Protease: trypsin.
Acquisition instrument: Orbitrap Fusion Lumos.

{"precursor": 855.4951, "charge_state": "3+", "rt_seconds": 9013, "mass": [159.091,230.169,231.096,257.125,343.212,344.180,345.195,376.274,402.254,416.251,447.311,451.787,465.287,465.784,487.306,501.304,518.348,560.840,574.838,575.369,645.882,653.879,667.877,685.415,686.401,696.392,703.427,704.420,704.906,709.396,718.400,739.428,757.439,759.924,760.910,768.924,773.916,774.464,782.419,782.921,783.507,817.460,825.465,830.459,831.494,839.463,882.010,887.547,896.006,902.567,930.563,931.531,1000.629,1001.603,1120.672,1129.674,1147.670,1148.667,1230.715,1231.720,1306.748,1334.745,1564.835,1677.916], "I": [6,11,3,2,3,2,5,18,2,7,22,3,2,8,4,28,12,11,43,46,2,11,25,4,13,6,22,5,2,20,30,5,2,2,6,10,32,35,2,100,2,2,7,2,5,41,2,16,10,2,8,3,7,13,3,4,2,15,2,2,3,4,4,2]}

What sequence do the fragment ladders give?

Precursor (3+) at m/z 855.4951: neutral mass 2563.463 Da.

y-ion series, C-terminus onward, starting at 19.018 (water plus a proton):
y1 376.274: +357.256 = K(+229.16)
y2 447.311: +71.037 = A
y3 518.348: +71.037 = A
y4 575.369: +57.021 = G
y5 703.427: +128.058 = Q
y6 774.464: +71.037 = A
y7 887.547: +113.083 = L/I
y8 1000.629: +113.082 = L/I
y9 1129.674: +129.045 = E
y10 1230.715: +101.041 = T
Remaining mass between the last y ion and MH+: 1333.76 = residues not identified by this step

For the b series, read from the N-terminus and start from a proton (1.007):
b1 345.195: +344.188 = D with the terminal +229.16
b3 831.494: +486.299 = possibly E + K(+229.16)
b4 930.563: +99.069 = V
b5 1001.603: +71.040 = A
b6 1148.667: +147.064 = F
b7 1334.745: +186.078 = W
b9 1564.835: +230.090 = possibly E + T, or M + V
b10 1677.916: +113.081 = L/I

Combined: [+229.1629]-D[486.299 Da]VAFWTELLAQGAAK[+229.1629]. These steps give only the mass of each gap. Each L may be isoleucine.

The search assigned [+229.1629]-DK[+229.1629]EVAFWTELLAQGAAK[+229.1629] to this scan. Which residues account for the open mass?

The gap of 486.299 is K[+229.1629]E, calculated 486.300.
Peptide mass: 2563.462 Da (calculated).

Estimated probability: 0.99
Ions assigned: 376.274 y1, 447.311 y2, 518.348 y3, 575.369 y4, 703.427 y5, 774.464 y6, 887.547 y7, 1000.629 y8, 1129.674 y9, 1230.715 y10, 345.195 b1, 831.494 b3, 416.251 b3^2, 930.563 b4, 465.784 b4^2, 1001.603 b5, 501.304 b5^2, 1148.667 b6, 574.838 b6^2, 1334.745 b7, 667.877 b7^2, 718.400 b8^2, 1564.835 b9, 782.921 b9^2, 1677.916 b10, 839.463 b10^2, 896.006 b11^2, 931.531 b12^2, 686.401 y5-NH3, 757.439 y6-NH3, 709.396 b8-H2O^2, 773.916 b9-H2O^2, 830.459 b10-H2O^2, 902.567 a4, 1120.672 a6, 1306.748 a7, 231.096 internal TE, 257.125 internal AQG, 344.180 internal TEL, 487.306 internal K[+229.1629]E, 159.091 W immonium, 230.169 cleaved tag, 1231.720 y10 iso1